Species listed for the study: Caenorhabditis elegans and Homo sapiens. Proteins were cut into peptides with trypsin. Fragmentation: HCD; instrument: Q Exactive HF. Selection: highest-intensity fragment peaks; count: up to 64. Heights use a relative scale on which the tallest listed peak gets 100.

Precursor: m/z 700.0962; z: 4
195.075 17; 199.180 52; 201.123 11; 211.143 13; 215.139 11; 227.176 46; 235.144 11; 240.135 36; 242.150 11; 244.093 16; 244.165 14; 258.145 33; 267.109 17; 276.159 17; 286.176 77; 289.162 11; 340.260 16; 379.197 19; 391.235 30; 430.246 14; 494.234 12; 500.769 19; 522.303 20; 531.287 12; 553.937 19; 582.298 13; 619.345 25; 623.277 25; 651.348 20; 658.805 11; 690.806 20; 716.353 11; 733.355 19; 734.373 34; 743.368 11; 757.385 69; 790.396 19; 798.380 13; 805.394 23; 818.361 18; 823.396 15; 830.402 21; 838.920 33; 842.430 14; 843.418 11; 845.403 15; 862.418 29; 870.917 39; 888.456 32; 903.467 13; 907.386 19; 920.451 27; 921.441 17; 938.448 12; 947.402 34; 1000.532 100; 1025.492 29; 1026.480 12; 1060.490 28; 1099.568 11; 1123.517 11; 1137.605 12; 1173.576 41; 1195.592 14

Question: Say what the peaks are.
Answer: 619.345 y_5 | 734.373 y_6 +D | 862.418 y_7 +Q | 1025.492 y_8 +Y | 1195.592 y_10 +GI | 938.448 y_16^2 | 267.109 b_2 +HE | 494.234 b_4 +NI | 623.277 b_5 +E | 823.396 b_7 +LS | 733.355 b_13^2 | 830.402 b_15^2 +HG | 553.937 b_15^3 | 716.353 y_6-H2O | 845.403 y_7-NH3 | 843.418 y_14-H2O^2 | 805.394 b_7-H2O | 240.135 SVA-H2O internal | 258.145 SVA internal

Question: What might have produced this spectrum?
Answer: HENIELSVATHYAHGIYQDTETLR
Confidence in the match: 99%
Also possible: none in contention